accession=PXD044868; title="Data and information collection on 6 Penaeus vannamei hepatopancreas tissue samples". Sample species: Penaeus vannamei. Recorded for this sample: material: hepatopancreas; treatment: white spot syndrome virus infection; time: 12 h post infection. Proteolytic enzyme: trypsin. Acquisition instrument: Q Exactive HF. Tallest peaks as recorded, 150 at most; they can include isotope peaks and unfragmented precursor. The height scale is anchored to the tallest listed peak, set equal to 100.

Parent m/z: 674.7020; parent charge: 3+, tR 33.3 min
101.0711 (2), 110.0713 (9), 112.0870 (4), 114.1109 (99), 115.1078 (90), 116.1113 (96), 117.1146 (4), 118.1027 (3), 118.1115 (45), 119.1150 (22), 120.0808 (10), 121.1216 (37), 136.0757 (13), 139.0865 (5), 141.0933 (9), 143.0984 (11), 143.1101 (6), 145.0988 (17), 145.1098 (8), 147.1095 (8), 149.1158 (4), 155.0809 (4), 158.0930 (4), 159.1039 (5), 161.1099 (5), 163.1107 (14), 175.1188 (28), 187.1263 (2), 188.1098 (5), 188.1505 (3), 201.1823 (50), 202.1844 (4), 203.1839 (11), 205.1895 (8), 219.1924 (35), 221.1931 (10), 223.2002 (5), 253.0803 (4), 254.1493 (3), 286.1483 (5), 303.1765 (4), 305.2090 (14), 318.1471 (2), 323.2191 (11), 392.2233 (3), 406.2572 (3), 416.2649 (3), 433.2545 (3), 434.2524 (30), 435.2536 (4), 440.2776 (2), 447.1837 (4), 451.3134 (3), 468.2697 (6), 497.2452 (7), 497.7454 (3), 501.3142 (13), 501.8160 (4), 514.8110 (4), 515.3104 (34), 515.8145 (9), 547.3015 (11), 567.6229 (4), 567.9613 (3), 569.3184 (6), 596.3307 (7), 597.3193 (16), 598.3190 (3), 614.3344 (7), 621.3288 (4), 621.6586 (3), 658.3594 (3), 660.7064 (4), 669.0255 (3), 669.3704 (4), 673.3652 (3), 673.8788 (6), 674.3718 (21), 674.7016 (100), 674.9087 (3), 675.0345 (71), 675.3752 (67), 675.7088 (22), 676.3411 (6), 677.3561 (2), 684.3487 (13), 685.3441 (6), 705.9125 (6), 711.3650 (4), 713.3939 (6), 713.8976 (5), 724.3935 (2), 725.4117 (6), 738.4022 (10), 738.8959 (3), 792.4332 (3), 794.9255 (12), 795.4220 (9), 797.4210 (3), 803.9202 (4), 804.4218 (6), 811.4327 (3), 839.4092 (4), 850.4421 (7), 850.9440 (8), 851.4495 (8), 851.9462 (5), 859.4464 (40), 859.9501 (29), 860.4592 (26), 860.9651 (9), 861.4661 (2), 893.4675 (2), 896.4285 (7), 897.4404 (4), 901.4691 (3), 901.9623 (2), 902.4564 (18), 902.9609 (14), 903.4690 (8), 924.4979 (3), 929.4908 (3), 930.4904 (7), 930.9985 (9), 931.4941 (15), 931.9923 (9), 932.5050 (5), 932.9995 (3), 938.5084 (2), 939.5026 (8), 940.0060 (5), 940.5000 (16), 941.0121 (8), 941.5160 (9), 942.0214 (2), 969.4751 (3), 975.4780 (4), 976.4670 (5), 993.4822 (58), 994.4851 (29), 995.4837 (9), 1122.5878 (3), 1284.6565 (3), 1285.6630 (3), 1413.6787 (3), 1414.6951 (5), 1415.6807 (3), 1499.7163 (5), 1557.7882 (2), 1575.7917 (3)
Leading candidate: [iTRAQ8plex]-EYK[iTRAQ8plex]PGYEMLQR
Conf.: firm, 99%
PTMs: an iTRAQ 8-plex tag on the N-terminus and an iTRAQ 8-plex tag on K3
Molecular formula: C77[13C]14H144N22[15N]2O25S
Precursor mass error: -1.2 ppm
Share of listed intensity explained: 58%
Protein match: Hemocytin (C7M84_019117, A0A3R7QC43)
Protein positions: 347-357
Observed mass: 2021.084 Da
Order not fixed by the main ion series: none
Marked peaks: 674.7016: precursor(3+), 114.1109: tag reporter, 116.1113: tag reporter, 115.1078: tag reporter, 675.0345: precursor(3+) iso1, 675.3752: precursor(3+) iso2, 993.4822: y8, 118.1115: tag reporter, 121.1216: tag reporter, 515.3104: b3(2+), 434.2524: b1, 994.4851: y8 iso1, 175.1188: y1, 675.7088: precursor(3+) iso3, 119.1150: tag reporter, 597.3193: b2, 136.0757: imm. Y, 794.9255: y10(2+), 547.3015: y4, 738.4022: b7(2+), 995.4837: y8 iso2, 795.4220: y10(2+) iso1, 515.8145: b3(2+) iso1, 896.4285: y7, 497.2452: y8(2+), 713.3939: y9(2+), 804.4218: b8(2+) iso1, 569.3184: a2, 676.3411: y5, 713.8976: y9(2+) iso1, 976.4670: y8-NH3, 286.1483: y2-NH3, 975.4780: y8-H2O, 447.1837: int PGYE, 803.9202: b8(2+), 839.4092: y6, 435.2536: b1 iso1, 158.0930: y1-NH3, 112.0870: imm. R-NH3, 117.1146: tag reporter, 303.1765: y2, 118.1027: tag reporter, 416.2649: y3, 669.0255: precursor-NH3(3+), 924.4979: b10(2+), 598.3190: b2 iso1, 497.7454: y8(2+) iso1, 406.2572: a1, 101.0711: imm. Q, 318.1471: int PGY